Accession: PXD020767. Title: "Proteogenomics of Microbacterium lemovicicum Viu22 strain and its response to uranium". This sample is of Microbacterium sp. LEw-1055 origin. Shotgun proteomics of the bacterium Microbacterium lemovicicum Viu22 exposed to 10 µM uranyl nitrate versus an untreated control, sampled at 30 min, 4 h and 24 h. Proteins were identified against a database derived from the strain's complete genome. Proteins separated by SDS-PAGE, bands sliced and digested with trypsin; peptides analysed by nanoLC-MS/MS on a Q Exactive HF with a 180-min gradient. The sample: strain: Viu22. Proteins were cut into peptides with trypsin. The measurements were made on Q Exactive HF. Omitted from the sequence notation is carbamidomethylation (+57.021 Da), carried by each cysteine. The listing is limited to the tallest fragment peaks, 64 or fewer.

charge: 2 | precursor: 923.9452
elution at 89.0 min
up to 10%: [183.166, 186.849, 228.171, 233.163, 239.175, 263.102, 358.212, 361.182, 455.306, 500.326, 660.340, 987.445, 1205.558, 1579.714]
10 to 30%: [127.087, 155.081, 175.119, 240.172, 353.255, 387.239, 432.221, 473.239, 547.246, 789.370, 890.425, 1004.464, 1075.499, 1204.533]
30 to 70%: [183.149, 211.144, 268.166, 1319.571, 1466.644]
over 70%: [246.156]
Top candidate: LGPLFDEANTELDADAR [almost certain]
Mass error: +0.7 ppm | Share of listed intensity explained: 90% | Bond coverage: 14 of 16 | Observed mass: 1845.876 Da | Residues the ladder does not order: L1-P3
Assigned peaks:
ion	m/z
y1 +R	175.119
y2 +A	246.156
y3 +D	361.182
y4 +A	432.221
y5 +D	547.246
y6 +L	660.340
y7 +E	789.370
y8 +T	890.425
y9 +N	1004.464
y10 +A	1075.499
y11 +E	1204.533
y12 +D	1319.571
y13 +F	1466.644
y14 +L	1579.714
b3 +LGP	268.166
y9-NH3	987.445
a3	240.172
internal GP-CO	127.087
internal GP	155.081
internal PL-CO	183.149
internal PL	211.144
internal FD	263.102
internal PLF	358.212
internal PLFD	473.239